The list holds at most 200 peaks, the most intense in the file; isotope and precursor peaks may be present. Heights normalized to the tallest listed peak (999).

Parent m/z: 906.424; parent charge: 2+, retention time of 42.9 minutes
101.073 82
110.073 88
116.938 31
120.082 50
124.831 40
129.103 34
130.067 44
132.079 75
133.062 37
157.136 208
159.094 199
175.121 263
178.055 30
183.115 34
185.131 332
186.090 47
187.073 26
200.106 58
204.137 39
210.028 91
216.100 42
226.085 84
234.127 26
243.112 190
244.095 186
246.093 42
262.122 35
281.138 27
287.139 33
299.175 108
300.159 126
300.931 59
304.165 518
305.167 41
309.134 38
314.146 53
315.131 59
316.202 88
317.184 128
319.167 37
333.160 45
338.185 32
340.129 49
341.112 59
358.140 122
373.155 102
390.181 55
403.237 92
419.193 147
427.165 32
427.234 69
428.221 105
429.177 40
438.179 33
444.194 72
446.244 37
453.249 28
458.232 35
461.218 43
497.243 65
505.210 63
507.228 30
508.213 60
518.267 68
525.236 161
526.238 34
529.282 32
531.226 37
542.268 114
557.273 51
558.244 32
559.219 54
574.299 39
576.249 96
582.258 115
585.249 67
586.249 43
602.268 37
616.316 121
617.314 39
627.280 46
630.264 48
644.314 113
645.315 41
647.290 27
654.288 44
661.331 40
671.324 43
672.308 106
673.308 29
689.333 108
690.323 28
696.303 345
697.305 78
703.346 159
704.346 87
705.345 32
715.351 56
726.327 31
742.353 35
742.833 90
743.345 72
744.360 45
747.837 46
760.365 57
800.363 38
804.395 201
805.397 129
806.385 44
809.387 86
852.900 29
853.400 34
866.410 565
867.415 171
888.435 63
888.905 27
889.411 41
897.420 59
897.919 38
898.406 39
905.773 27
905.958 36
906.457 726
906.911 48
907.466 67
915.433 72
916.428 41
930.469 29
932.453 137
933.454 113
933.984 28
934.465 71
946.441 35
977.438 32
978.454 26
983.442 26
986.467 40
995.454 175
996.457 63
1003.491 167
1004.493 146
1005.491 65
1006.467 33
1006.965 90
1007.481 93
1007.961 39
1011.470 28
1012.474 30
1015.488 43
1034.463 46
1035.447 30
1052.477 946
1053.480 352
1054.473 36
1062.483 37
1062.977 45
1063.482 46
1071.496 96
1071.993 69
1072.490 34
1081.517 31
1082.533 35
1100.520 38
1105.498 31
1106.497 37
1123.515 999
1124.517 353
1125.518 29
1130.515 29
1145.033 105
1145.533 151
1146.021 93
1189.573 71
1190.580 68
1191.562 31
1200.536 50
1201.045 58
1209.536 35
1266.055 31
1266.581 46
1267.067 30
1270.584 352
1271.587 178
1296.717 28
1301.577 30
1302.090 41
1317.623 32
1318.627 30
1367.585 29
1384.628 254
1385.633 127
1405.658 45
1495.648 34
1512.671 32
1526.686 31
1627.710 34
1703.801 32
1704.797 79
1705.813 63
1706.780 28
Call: LADQNFAGEGINYDER (prob. 0.99)
PTMs: none
Monoisotopic mass: 1810.8122 Da
Intensity explained: 52%
Cleavages seen: 14 of 15
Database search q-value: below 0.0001
Residues the ladder does not order: L1-A2
Explained peaks: y1 = 175.121, y2 = 304.165, y3 = 419.193, y4 = 582.258, y5 = 696.303, y6 = 809.387, y7 = 866.410, y8 = 995.454, y9 = 1052.477, y10 = 1123.515, y11 = 1270.584, y12 = 1384.628, y14 = 1627.710, b2 = 185.131, b3 = 300.159, b4 = 428.221, b5 = 542.268, b6 = 689.333, b7 = 760.365, b9 = 946.441, y2-NH3 = 287.139, y8-H2O = 977.438, y9-H2O = 1034.463, y9-NH3 = 1035.447, y10-H2O = 1105.498, y10-NH3 = 1106.497, y11-NH3 2+ = 627.280, y13-H2O 2+ = 747.837, b5-NH3 = 525.236, b6-H2O = 671.324, b6-NH3 = 672.308, b7-H2O = 742.353, b7-NH3 = 743.345, b8-NH3 = 800.363, a2 = 157.136, precursor-H2O 2+ = 897.420, internal AD = 187.073, internal DQ-CO = 216.100, internal NF-CO = 234.127, internal QN = 243.112, internal DQ = 244.095, internal NF = 262.122, internal ADQ = 315.131, internal NFA = 333.160, internal DQN = 358.140, internal QNF = 390.181, internal ADQN = 429.177, internal QNFA = 461.218, internal DQNF = 505.210, imm. Q = 101.073, imm. F = 120.082, y2 M+1 = 305.167, b5-NH3 M+1 = 526.238, b6-NH3 M+1 = 673.308, y5 M+1 = 697.305, y7 M+1 = 867.415, precursor-H2O 2+ M+1 = 897.919, y8 M+1 = 996.457, y9 M+1 = 1053.480, y10 M+1 = 1124.517, y10 M+2 = 1125.518, y11 M+1 = 1271.587, y12 M+1 = 1385.633

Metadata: Conditions of this sample: material: bacterial cells; medium: meat simulation medium; time: exponential growth phase. Enzyme used for proteolysis: trypsin. Instrument: Q Exactive HF-X; fragmentation: HCD.